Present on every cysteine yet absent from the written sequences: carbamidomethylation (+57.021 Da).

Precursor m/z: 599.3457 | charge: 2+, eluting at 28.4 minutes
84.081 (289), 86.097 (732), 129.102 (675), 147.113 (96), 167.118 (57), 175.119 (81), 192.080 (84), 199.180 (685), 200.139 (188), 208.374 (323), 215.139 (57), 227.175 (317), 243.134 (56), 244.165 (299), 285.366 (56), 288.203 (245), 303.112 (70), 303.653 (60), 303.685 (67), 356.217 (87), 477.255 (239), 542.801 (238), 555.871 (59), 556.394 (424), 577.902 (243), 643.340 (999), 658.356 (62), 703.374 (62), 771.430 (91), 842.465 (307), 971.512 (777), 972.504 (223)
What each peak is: [(643.340, "y5"), (971.512, "y8"), (86.097, "immonium L/I"), (199.180, "a2"), (227.175, "b2"), (842.465, "y7"), (84.081, "immonium K-NH3"), (288.203, "y2"), (477.255, "y8-H2O++"), (542.801, "y9++"), (200.139, "int. AK"), (771.430, "y6"), (356.217, "b3"), (175.119, "y1"), (215.139, "int. IE-CO"), (243.134, "int. IE")]
Likeliest peptide: LIEAKPEELR (tentative); IIEAKPEELR (tentative)
Precursor neutral mass: 1196.677 Da

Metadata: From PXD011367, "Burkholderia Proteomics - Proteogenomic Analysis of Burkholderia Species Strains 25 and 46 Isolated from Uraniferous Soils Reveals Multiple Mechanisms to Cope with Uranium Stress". This sample is of Burkholderia sp. H5.7(2011) origin. Digestion was done with trypsin. Data acquired on Q Exactive.